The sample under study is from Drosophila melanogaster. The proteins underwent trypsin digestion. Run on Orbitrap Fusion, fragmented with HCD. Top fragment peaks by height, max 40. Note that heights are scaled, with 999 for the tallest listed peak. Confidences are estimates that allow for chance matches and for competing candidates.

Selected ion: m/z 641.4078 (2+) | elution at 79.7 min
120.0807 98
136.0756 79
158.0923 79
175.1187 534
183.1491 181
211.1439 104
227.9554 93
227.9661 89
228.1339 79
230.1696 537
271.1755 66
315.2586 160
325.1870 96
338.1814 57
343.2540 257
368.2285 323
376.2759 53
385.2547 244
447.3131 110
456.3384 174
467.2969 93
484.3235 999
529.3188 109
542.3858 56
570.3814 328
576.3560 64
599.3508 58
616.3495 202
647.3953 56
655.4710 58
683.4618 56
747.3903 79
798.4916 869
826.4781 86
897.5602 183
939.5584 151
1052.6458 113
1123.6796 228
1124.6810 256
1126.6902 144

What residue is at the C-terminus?
Arginine, symbol R.

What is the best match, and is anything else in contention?
  [TMT6plex]-LLNIDVPLR: 0.99

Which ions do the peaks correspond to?
y1-17 158.09; y1 175.12; internal-PL-28 183.15; internal-PL 211.14; internal-LN 228.13; intact tag 230.17; y2-17 271.18; a1 315.26; b1 343.25; y3-17 368.23; y3 385.25; b2 456.34; y4-17 467.30; y4 484.32; a3 542.39; b3 570.38; y5 599.35; a4 655.47; b4 683.46; b5 798.49; y7 826.48; b6 897.56; y8 939.56

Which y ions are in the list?
y1, y3, y4, y5, y7 and y8.

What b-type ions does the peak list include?
b1, b2, b3, b4, b5 and b6.